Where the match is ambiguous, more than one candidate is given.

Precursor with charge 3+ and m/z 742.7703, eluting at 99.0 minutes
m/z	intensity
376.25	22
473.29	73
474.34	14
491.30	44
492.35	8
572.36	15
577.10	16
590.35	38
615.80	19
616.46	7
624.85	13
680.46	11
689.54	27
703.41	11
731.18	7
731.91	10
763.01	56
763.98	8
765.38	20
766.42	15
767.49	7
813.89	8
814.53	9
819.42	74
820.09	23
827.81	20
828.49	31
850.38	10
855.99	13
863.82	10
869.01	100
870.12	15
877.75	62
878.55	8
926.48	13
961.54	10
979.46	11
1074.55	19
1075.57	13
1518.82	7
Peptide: (+229.16)-SFGMIPVLPAFAGHVPK(+229.16)
Probability: 0.99
Modified residues: a TMT 6/10/11-plex tag on the N-terminus and a TMT 6/10/11-plex tag on K17
Chemical formula: C101[13C]8H170N22[15N]2O23S
Explained intensity: 46%
Bonds covered: 7 of 16
Protein: Alpha-N-acetylglucosaminidase (Naglu, O88325)
Taxon: Mus musculus
Precursor neutral mass: 2225.289 Da
Assignments:
376.25	22	y1
473.29	73	y2
474.34	14	y2 iso1
491.30	44	unknown
492.35	8	unknown
572.36	15	y3
577.10	16	y9 2+
590.35	38	unknown
615.80	19	unknown
616.46	7	unknown
624.85	13	y10-NH3 2+ or y10-H2O 2+
680.46	11	unknown
689.54	27	unknown
703.41	11	unknown
731.18	7	unknown
731.91	10	y12 2+
763.01	56	unknown
763.98	8	unknown
765.38	20	b5
766.42	15	y5
767.49	7	y5 iso1
813.89	8	unknown
814.53	9	unknown
819.42	74	y6-H2O
820.09	23	unknown
827.81	20	b14 2+
828.49	31	unknown
850.38	10	unknown
855.99	13	unknown
863.82	10	unknown
869.01	100	unknown
870.12	15	unknown
877.75	62	b15 2+
878.55	8	unknown
926.48	13	b16 2+
961.54	10	b7
979.46	11	unknown
1074.55	19	b8
1075.57	13	b8 iso1
1518.82	7	unknown

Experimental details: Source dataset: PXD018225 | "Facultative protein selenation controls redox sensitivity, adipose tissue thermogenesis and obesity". The specimen is from Mus musculus. Proteins were proteolysed with trypsin. Note that the data were acquired on LTQ Orbitrap Velos with CID fragmentation. The fragment scans are low resolution (about ±0.5 m/z).